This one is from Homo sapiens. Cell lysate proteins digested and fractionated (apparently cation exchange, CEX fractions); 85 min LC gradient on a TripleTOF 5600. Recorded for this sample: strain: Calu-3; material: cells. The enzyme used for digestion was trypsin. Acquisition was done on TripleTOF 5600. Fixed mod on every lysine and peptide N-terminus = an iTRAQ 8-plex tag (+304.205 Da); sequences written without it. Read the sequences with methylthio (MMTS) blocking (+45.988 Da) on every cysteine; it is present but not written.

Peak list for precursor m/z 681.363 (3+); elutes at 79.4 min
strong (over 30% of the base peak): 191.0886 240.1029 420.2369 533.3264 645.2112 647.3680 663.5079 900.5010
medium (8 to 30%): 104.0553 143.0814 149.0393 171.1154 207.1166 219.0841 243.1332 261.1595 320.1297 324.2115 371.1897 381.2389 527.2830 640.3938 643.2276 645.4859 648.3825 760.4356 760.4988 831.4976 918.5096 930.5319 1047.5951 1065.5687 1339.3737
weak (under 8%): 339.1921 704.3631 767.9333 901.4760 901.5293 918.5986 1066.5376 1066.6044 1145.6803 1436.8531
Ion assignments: 104.0553 immonium M, 243.1332 internal-IE, 261.1595 internal-FI, 320.1297 y3-H2O, 371.1897 internal-IEQ, 420.2369 b1, 533.3264 b2, 647.3680 b3, 760.4356 b4, 831.4976 b5, 900.5010 b6-H2O, 901.4760 b6-NH3, 918.5096 b6, 1047.5951 b7-H2O, 1065.5687 b7
Rank 1: DINLASFIEQVAVSMT
Match probability: 90%
PTMs: only the fixed ones; Formula: C83[13C]7H148N21[15N]O29S; Explained intensity: 48%; Source protein: Pterin-4-alpha-carbinolamine dehydratase (PCBD1, P61457); Taxon: Homo sapiens; Precursor neutral mass: 2041.067 Da; Residues the ladder does not order: I8-T16